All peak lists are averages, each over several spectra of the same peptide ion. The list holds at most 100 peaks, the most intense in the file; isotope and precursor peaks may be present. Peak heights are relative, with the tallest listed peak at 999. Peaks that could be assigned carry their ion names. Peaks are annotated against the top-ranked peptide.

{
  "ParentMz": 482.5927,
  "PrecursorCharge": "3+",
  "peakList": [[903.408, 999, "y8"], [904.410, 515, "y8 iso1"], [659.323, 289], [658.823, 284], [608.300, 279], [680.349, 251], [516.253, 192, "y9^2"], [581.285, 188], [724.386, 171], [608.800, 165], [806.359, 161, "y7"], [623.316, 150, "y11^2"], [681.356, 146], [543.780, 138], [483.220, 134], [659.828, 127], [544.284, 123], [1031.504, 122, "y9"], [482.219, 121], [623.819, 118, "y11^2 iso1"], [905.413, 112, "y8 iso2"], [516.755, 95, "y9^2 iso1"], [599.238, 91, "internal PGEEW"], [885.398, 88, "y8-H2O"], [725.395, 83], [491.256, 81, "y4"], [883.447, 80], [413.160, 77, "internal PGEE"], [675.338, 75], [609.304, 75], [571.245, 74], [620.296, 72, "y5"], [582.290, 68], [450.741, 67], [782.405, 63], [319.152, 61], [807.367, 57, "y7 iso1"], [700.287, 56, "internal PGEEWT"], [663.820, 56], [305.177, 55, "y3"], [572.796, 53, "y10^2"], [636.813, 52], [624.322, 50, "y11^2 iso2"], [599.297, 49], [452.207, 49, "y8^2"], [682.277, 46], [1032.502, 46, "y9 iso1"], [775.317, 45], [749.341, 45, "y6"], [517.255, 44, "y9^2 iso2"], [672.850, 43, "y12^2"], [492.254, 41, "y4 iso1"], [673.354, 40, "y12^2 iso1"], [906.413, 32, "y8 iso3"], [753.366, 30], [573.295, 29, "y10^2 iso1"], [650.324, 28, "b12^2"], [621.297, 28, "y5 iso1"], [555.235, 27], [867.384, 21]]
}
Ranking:
1) TVTLKPGEEWTGK [almost certain, 99%]
Calculated monoisotopic mass: 1444.7562 Da
Intensity explained: 51%

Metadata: The sample analysed here came from Zea mays. Method used for fragmentation: CID.